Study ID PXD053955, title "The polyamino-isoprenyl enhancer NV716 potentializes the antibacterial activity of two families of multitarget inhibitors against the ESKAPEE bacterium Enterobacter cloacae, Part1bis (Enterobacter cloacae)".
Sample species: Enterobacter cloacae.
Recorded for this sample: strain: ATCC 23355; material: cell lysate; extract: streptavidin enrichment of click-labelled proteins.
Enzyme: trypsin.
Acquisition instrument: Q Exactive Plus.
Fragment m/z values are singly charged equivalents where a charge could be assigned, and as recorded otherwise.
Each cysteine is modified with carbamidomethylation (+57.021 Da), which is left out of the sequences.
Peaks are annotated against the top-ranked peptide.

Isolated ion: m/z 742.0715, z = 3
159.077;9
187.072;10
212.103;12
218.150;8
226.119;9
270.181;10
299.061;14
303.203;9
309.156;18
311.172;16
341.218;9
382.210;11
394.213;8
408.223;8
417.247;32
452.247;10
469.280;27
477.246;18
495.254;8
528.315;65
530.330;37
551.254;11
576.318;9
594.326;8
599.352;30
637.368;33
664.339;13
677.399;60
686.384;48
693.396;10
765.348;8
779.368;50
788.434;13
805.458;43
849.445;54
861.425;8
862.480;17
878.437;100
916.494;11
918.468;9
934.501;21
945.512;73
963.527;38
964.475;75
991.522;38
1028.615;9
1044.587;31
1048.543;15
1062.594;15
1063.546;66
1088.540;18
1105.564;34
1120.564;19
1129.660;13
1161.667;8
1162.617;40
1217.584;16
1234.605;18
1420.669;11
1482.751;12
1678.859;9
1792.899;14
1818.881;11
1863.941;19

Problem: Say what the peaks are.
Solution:
* 218.150 = y2+ +AK
* 528.315 = y5+ +PNV
* 599.352 = y6+ +A
* 686.384 = y7+ +S
* 849.445 = y8+ +Y
* 964.475 = y9+ +D
* 1063.546 = y10+ +V
* 1162.617 = y11+ +V
* 270.181 = b3+ +LGV
* 341.218 = b4+ +A
* 469.280 = b5+ +Q
* 637.368 = b7+ +PA
* 862.480 = b9+ +PQ
* 963.527 = b10+ +T
* 1062.594 = b11+ +V
* 1161.667 = b12+ +V
* 452.247 = b5-NH3+
* 945.512 = b10-H2O+
* 1044.587 = b11-H2O+
* 159.077 = int SA
* 212.103 = int PN
* 226.119 = int QP
* 311.172 = int PNV
* 382.210 = int APNV
* 495.254 = int PAPQT
* 594.326 = int PAPQTV

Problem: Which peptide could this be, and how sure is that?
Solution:
1) LGVAQPAPQTVVVDYSAPNVAK, probability 99%

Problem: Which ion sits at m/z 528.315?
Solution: You are looking at y5+ at m/z 528.315, which corresponds to the last 5 residues (PNVAK), charge 1+.

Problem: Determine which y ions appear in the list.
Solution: y2, y5, y6, y7, y8, y9, y10 and y11.